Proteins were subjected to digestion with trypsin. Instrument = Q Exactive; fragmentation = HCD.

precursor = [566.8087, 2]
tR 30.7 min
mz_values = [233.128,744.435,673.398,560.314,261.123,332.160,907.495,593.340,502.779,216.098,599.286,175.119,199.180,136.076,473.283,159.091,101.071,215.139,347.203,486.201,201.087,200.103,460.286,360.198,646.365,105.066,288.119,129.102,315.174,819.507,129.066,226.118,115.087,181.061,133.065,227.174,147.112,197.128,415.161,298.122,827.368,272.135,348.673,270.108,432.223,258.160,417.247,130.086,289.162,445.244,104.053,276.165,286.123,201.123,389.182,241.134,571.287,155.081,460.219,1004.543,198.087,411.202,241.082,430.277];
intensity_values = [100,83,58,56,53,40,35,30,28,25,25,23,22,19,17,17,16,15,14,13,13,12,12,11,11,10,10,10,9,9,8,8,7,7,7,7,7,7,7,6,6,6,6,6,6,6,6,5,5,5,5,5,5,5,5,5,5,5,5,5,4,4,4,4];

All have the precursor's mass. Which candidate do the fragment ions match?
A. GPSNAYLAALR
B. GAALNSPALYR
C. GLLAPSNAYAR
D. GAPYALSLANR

The answer is D, GAPYALSLANR. Matching the b and y ions to the spectrum gives 3 for A, 5 for B, 1 for C and 14 for D.

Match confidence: 0.99
Assigned peaks: 101.071 [a2], 129.066 [b2], 136.076 [Y immonium], 175.119 [y1], 226.118 [b3], 272.135 [y2-NH3], 289.162 [y2], 332.160 [APY internal], 360.198 [y3], 389.182 [b4], 432.223 [a5], 445.244 [y8-H2O 2+], 460.219 [b5], 473.283 [y4], 502.779 [y9 2+], 560.314 [y5], 673.398 [y6], 744.435 [y7], 907.495 [y8], 1004.543 [y9]